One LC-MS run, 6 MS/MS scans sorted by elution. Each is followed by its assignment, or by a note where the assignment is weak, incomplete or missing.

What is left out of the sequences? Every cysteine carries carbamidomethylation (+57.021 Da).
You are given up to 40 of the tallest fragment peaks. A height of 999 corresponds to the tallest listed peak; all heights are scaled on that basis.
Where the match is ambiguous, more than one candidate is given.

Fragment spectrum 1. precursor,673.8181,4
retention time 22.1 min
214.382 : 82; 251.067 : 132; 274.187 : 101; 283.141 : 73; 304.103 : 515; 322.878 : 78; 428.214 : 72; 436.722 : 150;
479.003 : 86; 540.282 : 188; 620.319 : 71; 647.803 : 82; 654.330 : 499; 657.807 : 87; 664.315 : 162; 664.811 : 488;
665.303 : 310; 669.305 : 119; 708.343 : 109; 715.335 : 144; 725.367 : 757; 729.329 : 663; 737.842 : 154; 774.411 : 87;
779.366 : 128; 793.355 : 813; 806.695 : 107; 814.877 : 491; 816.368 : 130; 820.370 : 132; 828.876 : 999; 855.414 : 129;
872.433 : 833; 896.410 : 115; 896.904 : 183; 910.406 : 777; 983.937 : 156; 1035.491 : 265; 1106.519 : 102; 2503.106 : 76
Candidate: no reliable match

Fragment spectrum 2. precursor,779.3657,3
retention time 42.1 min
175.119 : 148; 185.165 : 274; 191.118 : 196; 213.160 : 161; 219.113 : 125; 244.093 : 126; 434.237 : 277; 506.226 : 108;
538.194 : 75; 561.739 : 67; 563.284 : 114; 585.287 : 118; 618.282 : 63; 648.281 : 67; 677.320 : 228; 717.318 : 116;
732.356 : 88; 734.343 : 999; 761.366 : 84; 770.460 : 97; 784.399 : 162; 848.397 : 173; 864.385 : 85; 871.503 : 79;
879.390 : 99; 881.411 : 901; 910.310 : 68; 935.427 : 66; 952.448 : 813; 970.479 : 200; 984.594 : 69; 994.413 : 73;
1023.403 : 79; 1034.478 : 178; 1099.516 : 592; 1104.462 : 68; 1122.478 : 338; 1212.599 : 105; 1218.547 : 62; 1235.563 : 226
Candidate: no peptide assigned
Several fragments fit a peptide of similar m/z: LVGEGEFM[+15.9949]DQLFAFGNEGTTR, 3+, precursor 778.70. Ions: 175.119 is y1, 213.160 is b2, 434.237 is y4, 585.287 is b6, 677.320 is y6, 732.356 is b7, 734.343 is y7, 879.390 is b8, 881.411 is y8, 952.448 is y9, 994.413 is b9, 1099.516 is y10, 1122.478 is b10, 1212.599 is y11, 1235.563 is b11

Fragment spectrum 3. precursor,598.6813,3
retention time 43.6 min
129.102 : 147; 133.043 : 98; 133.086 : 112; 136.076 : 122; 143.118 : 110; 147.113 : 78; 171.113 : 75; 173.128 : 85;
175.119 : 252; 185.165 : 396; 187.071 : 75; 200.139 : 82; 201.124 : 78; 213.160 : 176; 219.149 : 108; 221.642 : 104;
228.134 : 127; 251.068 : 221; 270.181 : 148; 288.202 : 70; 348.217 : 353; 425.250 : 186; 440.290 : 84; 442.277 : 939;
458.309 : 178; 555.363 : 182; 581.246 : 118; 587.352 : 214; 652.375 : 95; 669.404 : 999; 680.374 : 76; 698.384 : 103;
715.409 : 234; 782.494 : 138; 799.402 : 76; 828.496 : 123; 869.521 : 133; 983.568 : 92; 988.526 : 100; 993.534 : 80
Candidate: unassigned
Several fragments fit a peptide of similar m/z: FVNESILCLQEGILR, 3+, precursor 597.65. Ions: 175.119 is y1, 288.202 is y2, 458.309 is y4, 587.352 is y5, 715.409 is y6, 828.496 is y7, 988.526 is y8

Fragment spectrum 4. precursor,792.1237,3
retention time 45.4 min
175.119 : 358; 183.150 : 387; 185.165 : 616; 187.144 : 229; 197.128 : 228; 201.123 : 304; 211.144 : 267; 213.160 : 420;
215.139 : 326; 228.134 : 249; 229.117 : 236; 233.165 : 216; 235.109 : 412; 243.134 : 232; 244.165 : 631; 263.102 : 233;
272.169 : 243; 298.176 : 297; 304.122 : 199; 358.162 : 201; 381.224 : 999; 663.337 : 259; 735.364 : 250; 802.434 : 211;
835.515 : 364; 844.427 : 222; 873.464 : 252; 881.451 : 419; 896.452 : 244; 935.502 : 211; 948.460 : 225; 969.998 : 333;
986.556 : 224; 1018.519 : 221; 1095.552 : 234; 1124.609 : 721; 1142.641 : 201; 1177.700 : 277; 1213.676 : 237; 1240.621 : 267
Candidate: ITTIQNELANVTQIEVIIPHK
Reliability: weak
Ions assigned: 381.224 is y3, 835.515 is y7, 1177.700 is y10, 215.139 is b2, 197.128 is b2-H2O, 298.176 is b3-H2O, 187.144 is a2

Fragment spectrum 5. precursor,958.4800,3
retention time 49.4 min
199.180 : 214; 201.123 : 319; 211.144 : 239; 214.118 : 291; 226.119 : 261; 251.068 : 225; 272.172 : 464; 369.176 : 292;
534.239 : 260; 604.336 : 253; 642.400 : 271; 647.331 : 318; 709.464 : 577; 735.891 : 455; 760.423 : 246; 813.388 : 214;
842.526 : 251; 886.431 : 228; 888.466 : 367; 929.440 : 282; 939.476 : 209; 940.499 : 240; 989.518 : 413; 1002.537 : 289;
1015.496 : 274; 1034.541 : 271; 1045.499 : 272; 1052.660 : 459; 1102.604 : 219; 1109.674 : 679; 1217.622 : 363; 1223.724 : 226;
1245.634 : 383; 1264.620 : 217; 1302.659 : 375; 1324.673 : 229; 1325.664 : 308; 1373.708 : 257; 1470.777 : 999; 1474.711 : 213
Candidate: unassigned

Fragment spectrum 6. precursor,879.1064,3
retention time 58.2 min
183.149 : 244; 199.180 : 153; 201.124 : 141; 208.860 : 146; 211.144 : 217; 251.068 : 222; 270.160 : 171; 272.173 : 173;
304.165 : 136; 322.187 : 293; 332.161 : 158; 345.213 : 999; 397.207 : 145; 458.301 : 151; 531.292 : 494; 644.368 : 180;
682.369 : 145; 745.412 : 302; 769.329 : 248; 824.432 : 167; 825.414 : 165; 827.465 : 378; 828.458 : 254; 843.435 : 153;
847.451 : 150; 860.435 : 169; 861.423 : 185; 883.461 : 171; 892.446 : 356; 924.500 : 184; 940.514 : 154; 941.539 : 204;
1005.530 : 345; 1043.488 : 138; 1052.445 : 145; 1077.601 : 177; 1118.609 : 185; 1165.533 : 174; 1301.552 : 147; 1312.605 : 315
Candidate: no reliable match

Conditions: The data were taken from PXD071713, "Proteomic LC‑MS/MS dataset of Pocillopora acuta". Species: Pocillopora acuta. Pools of 10 larvae extracted with TFA and neutralised with Tris, reduced (TCEP), alkylated (chloroacetamide), trypsin-digested and C18-desalted. NanoLC on CSH C18 with a 45 min gradient, Q Exactive HF, positive ESI, Top20 DDA. The sample: material: whole larvae (pool of 10); time: stage 4 settler. The protease used was trypsin. The measurements used Q Exactive HF as the mass spectrometer and HCD for fragmentation.